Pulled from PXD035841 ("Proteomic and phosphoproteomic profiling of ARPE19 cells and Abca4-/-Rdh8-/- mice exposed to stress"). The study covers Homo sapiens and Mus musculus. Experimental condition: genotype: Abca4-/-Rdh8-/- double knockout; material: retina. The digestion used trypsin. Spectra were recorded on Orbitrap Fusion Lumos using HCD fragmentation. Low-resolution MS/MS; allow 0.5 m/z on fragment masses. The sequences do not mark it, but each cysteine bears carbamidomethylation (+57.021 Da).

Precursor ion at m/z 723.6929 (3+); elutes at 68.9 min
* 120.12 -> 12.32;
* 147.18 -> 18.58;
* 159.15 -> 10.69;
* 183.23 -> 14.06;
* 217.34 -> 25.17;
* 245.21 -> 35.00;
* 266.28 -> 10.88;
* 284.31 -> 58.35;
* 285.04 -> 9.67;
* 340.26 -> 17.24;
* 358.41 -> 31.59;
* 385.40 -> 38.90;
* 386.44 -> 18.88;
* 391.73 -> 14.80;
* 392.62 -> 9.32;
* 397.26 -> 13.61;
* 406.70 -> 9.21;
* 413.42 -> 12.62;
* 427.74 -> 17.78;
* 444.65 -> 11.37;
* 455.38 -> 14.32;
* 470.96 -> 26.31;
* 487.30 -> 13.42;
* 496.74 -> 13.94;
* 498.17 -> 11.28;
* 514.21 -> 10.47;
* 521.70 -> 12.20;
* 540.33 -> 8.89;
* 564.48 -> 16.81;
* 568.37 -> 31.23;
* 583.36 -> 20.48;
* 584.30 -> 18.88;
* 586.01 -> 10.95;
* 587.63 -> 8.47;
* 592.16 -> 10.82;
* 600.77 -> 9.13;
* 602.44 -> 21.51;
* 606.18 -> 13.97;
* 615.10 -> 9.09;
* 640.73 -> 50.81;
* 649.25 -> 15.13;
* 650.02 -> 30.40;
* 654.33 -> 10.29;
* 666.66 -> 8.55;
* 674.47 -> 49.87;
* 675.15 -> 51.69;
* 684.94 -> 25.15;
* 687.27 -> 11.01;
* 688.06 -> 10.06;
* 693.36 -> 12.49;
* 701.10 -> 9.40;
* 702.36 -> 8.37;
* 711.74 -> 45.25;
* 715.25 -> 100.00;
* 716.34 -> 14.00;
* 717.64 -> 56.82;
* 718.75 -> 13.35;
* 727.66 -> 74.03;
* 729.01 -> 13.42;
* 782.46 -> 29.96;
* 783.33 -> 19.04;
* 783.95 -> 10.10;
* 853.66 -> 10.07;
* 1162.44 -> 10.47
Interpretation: FPLEDIPADETSAAQWLHK with an M+1 precursor
Reliability: 90%
Other possibilities: none
Modifications: none; Chemical formula: C99H146N24O31; Matched intensity: 59%; Bonds covered: 16 of 18; Protein: 1-acyl-sn-glycerol-3-phosphate acyltransferase gamma (Agpat3, Q9D517); Location: 258-276; Taxon: Mus musculus; Observed mass: 2168.057 Da (M+1 peak); Residues the ladder does not order: P7-D9
Ion assignments: 120.12 -> Imm-F, 147.18 -> y1, 159.15 -> Imm-W, 217.34 -> a2, 245.21 -> b2, 266.28 -> y2-H2O, 284.31 -> y2, 340.26 -> b3-H2O, 358.41 -> b3, 397.26 -> y3, 470.96 -> y8^2, 487.30 -> b4, 521.70 -> y9^2, 564.48 -> b10^2, 583.36 -> y4, 586.01 -> y10^2, 602.44 -> b5, 615.10 -> b11^2, 674.47 -> y18^3, 684.94 -> b13-H2O^2, 711.74 -> y5, 715.25 -> b6, 716.34 -> b6 13C, 717.64 -> p-H2O^3, 727.66 -> y13^2, 782.46 -> y6, 783.33 -> y6 13C, 783.95 -> y14^2, 853.66 -> y7